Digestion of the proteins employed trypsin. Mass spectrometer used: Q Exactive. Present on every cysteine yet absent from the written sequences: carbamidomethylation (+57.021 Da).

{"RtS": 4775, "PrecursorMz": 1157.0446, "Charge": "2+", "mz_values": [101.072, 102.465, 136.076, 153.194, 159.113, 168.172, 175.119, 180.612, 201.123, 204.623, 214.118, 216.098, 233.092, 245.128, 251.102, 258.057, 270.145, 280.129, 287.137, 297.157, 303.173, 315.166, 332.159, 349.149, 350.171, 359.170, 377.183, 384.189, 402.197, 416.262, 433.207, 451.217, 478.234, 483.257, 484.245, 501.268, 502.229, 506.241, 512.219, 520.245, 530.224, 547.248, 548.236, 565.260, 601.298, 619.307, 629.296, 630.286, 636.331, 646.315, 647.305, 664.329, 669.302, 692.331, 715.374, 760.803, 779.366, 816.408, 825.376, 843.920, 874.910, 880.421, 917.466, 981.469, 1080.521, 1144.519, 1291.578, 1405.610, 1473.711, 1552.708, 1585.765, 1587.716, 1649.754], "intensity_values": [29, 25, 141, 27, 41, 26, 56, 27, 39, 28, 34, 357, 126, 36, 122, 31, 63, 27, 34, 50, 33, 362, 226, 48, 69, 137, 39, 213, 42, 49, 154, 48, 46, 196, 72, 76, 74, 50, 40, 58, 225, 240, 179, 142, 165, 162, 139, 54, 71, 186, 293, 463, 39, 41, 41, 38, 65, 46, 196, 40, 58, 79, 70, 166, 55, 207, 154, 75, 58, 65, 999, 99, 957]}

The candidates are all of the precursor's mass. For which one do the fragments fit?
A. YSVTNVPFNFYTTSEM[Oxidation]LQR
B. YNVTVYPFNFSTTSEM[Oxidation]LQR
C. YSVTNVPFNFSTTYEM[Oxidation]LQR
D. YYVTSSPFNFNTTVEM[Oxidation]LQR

A - YSVTNVPFNFYTTSEM[Oxidation]LQR.

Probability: 0.99
Fragment assignments: imm(Q) at 101.072, imm(Y) at 136.076, y1 at 175.119, internal VT at 201.123, internal NV at 214.118, internal TN at 216.098, b2-H2O at 233.092, internal PF at 245.128, b2 at 251.102, internal VTN-H2O at 297.157, y2 at 303.173, internal VTN at 315.166, b3-H2O at 332.159, b3 at 350.171, internal PFN at 359.170, internal SVTN at 402.197, y3 at 416.262, b4-H2O at 433.207, b4 at 451.217, internal PFNF at 506.241, b5-H2O at 547.248, b5-NH3 at 548.236, b5 at 565.260, a6 at 636.331, y10++ at 646.315, b6-NH3 at 647.305, b6 at 664.329, internal PFNFY at 669.302, y5 at 692.331, y6-CH4SO at 715.374, y6 at 779.366, y13++ at 825.376, y14++ at 874.910, y7 at 880.421, y8-CH4SO at 917.466, y8 at 981.469, y9 at 1144.519, y10 at 1291.578, y12 at 1552.708, y13-CH4SO at 1585.765, y13 at 1649.754